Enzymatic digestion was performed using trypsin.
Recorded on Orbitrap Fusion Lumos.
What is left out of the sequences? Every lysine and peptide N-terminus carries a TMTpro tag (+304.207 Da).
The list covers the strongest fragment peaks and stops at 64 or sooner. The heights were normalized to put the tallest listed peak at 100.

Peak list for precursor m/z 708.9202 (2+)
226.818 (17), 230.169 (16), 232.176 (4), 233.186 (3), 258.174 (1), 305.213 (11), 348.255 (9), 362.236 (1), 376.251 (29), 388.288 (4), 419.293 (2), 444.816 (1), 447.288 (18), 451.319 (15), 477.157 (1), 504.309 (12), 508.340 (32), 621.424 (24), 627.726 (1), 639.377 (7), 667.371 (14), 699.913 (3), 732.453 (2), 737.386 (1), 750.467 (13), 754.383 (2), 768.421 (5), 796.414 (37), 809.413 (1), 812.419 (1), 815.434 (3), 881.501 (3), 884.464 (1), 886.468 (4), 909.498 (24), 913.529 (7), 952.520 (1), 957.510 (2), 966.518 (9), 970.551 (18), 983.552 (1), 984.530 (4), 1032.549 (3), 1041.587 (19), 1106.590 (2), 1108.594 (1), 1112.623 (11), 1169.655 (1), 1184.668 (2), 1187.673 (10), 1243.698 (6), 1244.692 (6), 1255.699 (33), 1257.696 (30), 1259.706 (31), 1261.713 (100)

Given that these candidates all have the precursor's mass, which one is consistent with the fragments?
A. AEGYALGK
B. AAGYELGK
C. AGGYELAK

Best fit: B
Ion matches (b and y): 8 for A, 14 for B and 4 for C.

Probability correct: 99%
Ions assigned: y1 451.319; y2 508.340; y3 621.424; y4 750.467; y5 913.529; y6 970.551; y7 1041.587; b1 376.251; b2 447.288; b3 504.309; b4 667.371; b5 796.414; b6 909.498; b7 966.518; y4-18 732.453; a1 348.255; a2 419.293; a4 639.377; a5 768.421; a6 881.501; p-18^2+ 699.913; cleaved tag 305.213